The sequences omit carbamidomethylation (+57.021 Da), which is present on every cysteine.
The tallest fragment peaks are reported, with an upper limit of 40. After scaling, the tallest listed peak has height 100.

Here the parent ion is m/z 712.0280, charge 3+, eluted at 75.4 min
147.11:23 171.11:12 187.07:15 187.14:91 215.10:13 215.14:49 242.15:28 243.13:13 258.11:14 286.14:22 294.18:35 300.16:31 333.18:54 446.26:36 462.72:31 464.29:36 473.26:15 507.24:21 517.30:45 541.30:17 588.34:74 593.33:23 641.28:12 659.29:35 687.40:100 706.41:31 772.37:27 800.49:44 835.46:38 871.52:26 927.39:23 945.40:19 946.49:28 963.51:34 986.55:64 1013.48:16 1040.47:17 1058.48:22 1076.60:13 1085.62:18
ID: LDGPVM[+15.9949]GN[+0.9840]GSIIQELEGLFK
Confidence in the match: 0.90
PTMs: oxidation on M6 and deamidation on N8; Molecular formula: C94H152N22O32S; Precursor mass error: -2.0 ppm; Explained intensity: 32%; Cleavages seen: 10 of 19; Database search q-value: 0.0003; Source protein: Pyruvate dehydrogenase E1 component (aceE, B6ELF6); Location: 263-282; Taxon: Aliivibrio salmonicida; Measured neutral mass: 2133.062 Da
Assigned peaks:
147.11 → y1
286.14 → b3
294.18 → y2
300.16 → internal-LEG
464.29 → y4
473.26 → y8-H2O^2
593.33 → y5
706.41 → y6
835.46 → y7
927.39 → b10-H2O
945.40 → b10
946.49 → y8-NH3
963.51 → y8
1040.47 → b11-H2O
1058.48 → b11
1076.60 → y9

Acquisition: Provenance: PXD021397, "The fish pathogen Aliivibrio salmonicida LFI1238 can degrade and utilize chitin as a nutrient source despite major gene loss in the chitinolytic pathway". The analysed material came from Aliivibrio salmonicida LFI1238. Proteins were proteolysed with trypsin. Spectra were acquired by HCD fragmentation; the instrument was Q Exactive.